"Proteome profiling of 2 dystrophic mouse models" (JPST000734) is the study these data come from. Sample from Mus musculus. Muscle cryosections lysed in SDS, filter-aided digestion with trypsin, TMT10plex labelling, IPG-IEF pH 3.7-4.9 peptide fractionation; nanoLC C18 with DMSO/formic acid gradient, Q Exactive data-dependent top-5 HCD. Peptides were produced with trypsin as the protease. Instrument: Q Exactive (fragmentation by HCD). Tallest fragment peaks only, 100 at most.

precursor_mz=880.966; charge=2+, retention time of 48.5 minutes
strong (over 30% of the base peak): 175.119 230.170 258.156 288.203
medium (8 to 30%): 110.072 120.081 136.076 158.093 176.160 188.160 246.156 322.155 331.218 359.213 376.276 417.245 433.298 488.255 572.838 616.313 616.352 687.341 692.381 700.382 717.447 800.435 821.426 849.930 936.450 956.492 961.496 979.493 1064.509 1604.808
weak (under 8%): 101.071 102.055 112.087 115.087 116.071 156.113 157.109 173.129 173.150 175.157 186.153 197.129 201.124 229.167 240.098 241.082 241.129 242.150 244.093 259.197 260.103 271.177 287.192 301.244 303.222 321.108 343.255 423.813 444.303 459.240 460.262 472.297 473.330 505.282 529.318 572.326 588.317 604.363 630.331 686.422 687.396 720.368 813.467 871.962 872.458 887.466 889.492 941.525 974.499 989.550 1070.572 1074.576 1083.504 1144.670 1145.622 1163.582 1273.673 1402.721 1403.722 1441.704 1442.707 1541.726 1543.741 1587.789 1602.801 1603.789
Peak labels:
| m/z | ion |
|---|---|
| 175.119 | y1 |
| 288.203 | y2 |
| 417.245 | y3 |
| 961.496 | y8 |
| 1074.576 | y9 |
| 1145.622 | y10 |
| 1273.673 | y11 |
| 1402.721 | y12 |
| 359.213 | b1 |
| 488.255 | b2 |
| 616.313 | b3 |
| 800.435 | b5 |
| 887.466 | b6 |
| 974.499 | b7 |
| 157.109 | y1-H2O |
| 158.093 | y1-NH3 |
| 271.177 | y2-NH3 |
| 956.492 | b7-H2O |
| 331.218 | a1 |
| 460.262 | a2 |
| 588.317 | a3 |
| 871.962 | precursor-H2O++ |
| 872.458 | precursor-NH3++ |
| 101.071 | imm. Q |
| 102.055 | imm. E |
| 112.087 | imm. R-NH3 |
| 230.170 | intact tag |
| 1403.722 | y12 isotope |
Ranking:
1. (tmt)-EEQALSSLQEELR | 99%
Calculated monoisotopic mass: 1759.9155 Da
Matched intensity: 40%
Cleavages seen: 10 of 12
Protein: Cell cycle progression protein 1 (Ccpg1, Q640L3)
Organism: Mus musculus